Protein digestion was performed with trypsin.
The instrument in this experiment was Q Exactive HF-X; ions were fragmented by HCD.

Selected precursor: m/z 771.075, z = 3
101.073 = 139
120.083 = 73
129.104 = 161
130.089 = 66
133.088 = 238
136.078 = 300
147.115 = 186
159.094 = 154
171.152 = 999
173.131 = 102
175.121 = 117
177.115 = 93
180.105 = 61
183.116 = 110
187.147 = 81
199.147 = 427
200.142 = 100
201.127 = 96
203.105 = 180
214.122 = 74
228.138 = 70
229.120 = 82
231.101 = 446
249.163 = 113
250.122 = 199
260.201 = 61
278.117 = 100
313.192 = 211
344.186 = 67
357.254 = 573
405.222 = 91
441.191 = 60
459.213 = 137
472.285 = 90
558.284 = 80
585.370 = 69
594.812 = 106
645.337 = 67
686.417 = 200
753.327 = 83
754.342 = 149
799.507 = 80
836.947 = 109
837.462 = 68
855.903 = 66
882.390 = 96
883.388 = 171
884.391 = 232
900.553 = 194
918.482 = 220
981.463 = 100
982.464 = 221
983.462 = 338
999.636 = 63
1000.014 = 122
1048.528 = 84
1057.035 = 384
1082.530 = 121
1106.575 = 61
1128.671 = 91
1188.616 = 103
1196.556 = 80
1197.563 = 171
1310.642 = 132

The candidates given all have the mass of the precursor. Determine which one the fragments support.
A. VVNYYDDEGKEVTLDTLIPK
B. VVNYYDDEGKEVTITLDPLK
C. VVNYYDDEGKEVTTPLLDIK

B

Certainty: very strong, 99%
Identified fragments: 129.104 y1-H2O, 130.089 y1-NH3, 136.078 imm. Y, 147.115 y1, 171.152 a2, 173.131 internal-VT-CO, 183.116 internal-VT-H2O, 199.147 b2, 201.127 internal-VT, 214.122 internal-VN, 229.120 internal-EV, 250.122 internal-NY-CO, 260.201 y2, 278.117 internal-NY, 313.192 b3, 357.254 y3, 472.285 y4, 585.370 y5, 686.417 y6, 799.507 y7, 836.947 y15++, 900.553 y8, 918.482 y16++, 1000.014 y17++, 1048.528 y18-NH3++, 1057.035 y18++, 1106.575 y19++, 1128.671 y10
Apparently also in the isolation window: TELDVVEGMQFDR/2 at m/z 769.87, with 175.121 y1, 231.101 b2, 344.186 b3, 459.213 b4, 558.284 b5, 882.390 y7, 981.463 y8